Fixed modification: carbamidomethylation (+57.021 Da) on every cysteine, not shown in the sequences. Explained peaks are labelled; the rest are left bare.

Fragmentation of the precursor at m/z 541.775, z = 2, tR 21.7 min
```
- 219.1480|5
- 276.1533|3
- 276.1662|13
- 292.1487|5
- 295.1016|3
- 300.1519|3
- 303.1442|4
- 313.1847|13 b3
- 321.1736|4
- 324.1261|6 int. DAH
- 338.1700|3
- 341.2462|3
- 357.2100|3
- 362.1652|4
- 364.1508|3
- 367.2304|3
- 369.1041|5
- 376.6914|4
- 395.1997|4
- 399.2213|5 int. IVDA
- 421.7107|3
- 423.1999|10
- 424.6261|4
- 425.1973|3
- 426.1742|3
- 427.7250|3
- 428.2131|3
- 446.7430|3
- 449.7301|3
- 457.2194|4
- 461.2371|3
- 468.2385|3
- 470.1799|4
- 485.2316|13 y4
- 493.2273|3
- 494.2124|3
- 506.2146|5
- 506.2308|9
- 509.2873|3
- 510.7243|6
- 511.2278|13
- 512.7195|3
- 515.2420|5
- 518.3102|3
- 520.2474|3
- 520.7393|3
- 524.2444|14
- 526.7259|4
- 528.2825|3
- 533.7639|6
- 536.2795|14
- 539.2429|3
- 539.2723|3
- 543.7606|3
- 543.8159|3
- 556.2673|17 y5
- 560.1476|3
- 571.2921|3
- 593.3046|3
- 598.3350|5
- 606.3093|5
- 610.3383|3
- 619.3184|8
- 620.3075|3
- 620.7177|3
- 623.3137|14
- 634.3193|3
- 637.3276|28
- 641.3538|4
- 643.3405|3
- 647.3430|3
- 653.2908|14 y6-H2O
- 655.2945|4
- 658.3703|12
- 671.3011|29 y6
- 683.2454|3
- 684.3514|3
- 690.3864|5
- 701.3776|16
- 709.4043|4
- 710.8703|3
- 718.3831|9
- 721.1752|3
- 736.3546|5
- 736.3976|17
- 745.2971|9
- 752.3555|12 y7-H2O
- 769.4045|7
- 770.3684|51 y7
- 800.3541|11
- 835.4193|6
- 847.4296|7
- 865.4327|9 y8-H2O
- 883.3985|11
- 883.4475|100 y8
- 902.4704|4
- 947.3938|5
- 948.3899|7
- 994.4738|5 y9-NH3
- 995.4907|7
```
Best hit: AQIVDAHTVE - 99%
Mods: none | Chemical formula: C46H75N13O17 | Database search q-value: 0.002 | Species: Caulobacter vibrioides | Cleavage: one end was not made by the enzyme | Stretches of unproven order: A1-Q2, H7-E10

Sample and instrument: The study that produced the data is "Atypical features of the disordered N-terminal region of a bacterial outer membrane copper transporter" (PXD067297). The sample was obtained from Caulobacter vibrioides NA1000. Proteolysis: trypsin. Tandem mass spectra were obtained on timsTOF Pro.